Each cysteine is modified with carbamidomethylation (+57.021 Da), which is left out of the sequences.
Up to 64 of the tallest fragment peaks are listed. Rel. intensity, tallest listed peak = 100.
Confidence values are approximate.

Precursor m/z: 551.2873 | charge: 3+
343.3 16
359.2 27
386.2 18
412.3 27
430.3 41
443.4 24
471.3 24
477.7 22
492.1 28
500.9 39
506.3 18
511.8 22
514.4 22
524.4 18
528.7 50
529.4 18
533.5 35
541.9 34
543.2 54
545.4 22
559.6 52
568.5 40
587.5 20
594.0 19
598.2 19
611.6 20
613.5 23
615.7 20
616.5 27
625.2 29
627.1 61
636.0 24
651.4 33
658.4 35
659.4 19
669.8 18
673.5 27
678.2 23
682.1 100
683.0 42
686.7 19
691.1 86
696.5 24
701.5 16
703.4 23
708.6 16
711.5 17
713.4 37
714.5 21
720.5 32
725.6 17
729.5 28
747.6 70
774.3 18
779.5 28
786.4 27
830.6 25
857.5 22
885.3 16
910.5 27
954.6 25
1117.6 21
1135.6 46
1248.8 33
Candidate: GTIQNDIMKEYIAR - confident
Elemental formula: C71H118N20O23S
Monoisotopic mass: 1650.8399 Da
Error: +0.1 ppm
Share of listed intensity explained: 20%
Bonds covered: 8 of 13
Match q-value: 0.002
Precursor neutral mass: 1650.840 Da
Stretches of unproven order: G1-T2, D6-I7, E10-Y11, I12-R14
Peak annotations: 359.2 (y3); 514.4 (b5); 545.4 (precursor-H2O+++); 627.1 (y10++); 651.4 (y5); 691.1 (y11++); 747.6 (y12++); 779.5 (y6); 910.5 (y7)

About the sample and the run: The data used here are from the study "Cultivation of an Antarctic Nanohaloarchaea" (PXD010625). Recorded for this sample: run type: fraction series; organism: Candidatus Nanohaloarchaeum antarcticus with Halorubrum lacusprofundi (enrichment co-culture); material: cells (whole cell protein extract); extract: SDS-PAGE gel slice, in-gel trypsin digest; fraction: gel slice 95-175 kDa. Cleaved with trypsin. The spectra were recorded on Orbitrap Fusion Lumos. MS2 resolution: low (0.5 m/z tolerance).